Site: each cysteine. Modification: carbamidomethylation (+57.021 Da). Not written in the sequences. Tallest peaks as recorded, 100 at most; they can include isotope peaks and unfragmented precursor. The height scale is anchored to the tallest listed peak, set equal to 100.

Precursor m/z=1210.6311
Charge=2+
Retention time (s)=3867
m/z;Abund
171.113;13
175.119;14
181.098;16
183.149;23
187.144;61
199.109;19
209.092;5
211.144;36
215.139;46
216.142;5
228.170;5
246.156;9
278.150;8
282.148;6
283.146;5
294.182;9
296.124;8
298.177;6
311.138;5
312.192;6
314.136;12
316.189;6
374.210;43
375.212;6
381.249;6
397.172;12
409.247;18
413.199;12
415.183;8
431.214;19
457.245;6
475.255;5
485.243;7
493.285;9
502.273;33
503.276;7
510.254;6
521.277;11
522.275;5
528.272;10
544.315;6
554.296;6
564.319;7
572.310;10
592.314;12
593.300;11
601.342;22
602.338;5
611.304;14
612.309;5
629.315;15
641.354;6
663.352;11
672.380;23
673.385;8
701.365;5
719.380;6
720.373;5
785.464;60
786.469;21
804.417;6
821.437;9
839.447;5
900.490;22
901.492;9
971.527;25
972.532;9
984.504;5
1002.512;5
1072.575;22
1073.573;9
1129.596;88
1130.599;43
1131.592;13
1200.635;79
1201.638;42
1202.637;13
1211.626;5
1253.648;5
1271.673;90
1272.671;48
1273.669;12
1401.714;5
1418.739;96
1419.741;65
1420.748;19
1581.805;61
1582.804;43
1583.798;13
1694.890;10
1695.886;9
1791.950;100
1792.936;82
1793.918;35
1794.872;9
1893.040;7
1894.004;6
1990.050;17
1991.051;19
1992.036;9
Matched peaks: 171.113 int. AV; 175.119 y(1); 181.098 int. PT-H2O; 183.149 int. PL-CO; 187.144 a(2); 199.109 int. PT; 211.144 int. PL; 215.139 b(2); 216.142 b(2) M+1; 246.156 y(2); 283.146 int. YF-CO; 294.182 int. TPL-H2O; 296.124 int. TDP-H2O; 298.177 b(3)-H2O; 311.138 int. YF; 312.192 int. TPL; 314.136 int. TDP; 316.189 b(3); 374.210 int. PLY; 375.212 int. PLY M+1; 409.247 int. PTPL; 413.199 b(4)-H2O; 415.183 int. TDPT; 431.214 b(4); 475.255 int. TPLY; 485.243 y(4)-NH3; 502.273 y(4); 503.276 y(4) M+1; 510.254 b(5)-H2O; 521.277 int. PLYF; 522.275 int. PLYF M+1; 528.272 b(5); 572.310 int. PTPLY; 592.314 int. PLYFA; 601.342 y(5); 611.304 b(6)-H2O; 612.309 b(6)-H2O M+1; 629.315 b(6); 663.352 int. PLYFAA; 672.380 y(6); 673.385 y(6) M+1; 701.365 y(14)-NH3^2; 719.380 int. PTPLYF; 785.464 y(7); 786.469 y(7) M+1; 821.437 b(8)-H2O; 839.447 b(8); 900.490 y(8); 901.492 y(8) M+1; 971.527 y(9); 972.532 y(9) M+1; 984.504 b(9)-H2O; 1002.512 b(9); 1072.575 y(10); 1073.573 y(10) M+1; 1129.596 y(11); 1130.599 y(11) M+1; 1200.635 y(12); 1201.638 y(12) M+1; 1202.637 y(12) M+2; 1271.673 y(13); 1272.671 y(13) M+1; 1273.669 y(13) M+2; 1401.714 y(14)-NH3; 1418.739 y(14); 1419.741 y(14) M+1; 1420.748 y(14) M+2; 1581.805 y(15); 1582.804 y(15) M+1; 1583.798 y(15) M+2; 1694.890 y(16); 1695.886 y(16) M+1; 1791.950 y(17); 1990.050 y(19); 1991.051 y(19) M+1
Match: TLTDPTPLYFAAGTADLAVQQAR
Chance of being right: 0.99
Formula: C108H170N28O35
Calculated monoisotopic mass: 2419.2383 Da
Intensity explained: 86%
Backbone bonds with an ion: 20 of 22
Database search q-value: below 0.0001
Source protein: Heparin-binding hemagglutinin (OGH68_16720, A0ABY6I8D3)
Protein's organism: Streptomyces peucetius
Residues whose order the peaks leave open: T1-L2

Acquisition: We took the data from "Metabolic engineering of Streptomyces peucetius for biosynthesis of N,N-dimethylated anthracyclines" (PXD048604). The sample originates from Streptomyces peucetius subsp. caesius. The peptides result from digestion with trypsin. The measurements used Q Exactive HF as the mass spectrometer and HCD for fragmentation.